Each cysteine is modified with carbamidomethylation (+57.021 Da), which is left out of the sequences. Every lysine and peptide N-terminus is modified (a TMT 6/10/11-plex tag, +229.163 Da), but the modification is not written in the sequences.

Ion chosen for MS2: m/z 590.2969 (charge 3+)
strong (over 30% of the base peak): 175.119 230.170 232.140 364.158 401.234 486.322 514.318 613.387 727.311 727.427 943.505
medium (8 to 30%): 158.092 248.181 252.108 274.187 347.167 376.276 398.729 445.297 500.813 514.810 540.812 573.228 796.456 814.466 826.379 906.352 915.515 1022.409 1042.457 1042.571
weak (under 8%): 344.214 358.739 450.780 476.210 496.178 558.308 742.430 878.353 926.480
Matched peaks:
y1-NH3: 158.092
y1: 175.119
tag ion: 230.170
y2: 232.140
int HN: 252.108
b1: 344.214
y3: 347.167
y6^2: 364.158
b2: 401.234
y4: 476.210
a3: 486.322
int HNED: 496.178
b3: 514.318
y5-NH3: 573.228
b4: 613.387
y6: 727.311
b5: 727.427
b6-H2O: 796.456
b6: 814.466
y7: 826.379
a7: 915.515
b7-NH3: 926.480
b7: 943.505
y9: 1042.457
b8: 1042.571
Peptide matches:
  NGLVNSEVHNEDGR	99%
PTMs: only the fixed ones | Formula: C69[13C]4H118N23[15N]O27 | Error: -0.8 ppm | Explained intensity: 77% | Protein: Transmembrane protein 106B (TMEM106B, Q9NUM4) | Location: 28-41 | Measured neutral mass: 1767.869 Da | Order not shown by the fragments: H9-N10

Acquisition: This one is from Homo sapiens. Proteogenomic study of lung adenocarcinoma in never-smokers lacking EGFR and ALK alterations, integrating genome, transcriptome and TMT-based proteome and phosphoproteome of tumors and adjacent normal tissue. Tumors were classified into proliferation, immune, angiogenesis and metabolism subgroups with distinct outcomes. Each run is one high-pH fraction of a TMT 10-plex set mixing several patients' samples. Recorded for this sample: material: lung tissue; clinical group: never-smoker lung adenocarcinoma without EGFR or ALK alteration; extract: tryptic peptides, high-pH reversed-phase fraction, global proteome; fraction: 19. The protease used was trypsin. Precursors were fragmented using HCD; instrument: Q Exactive.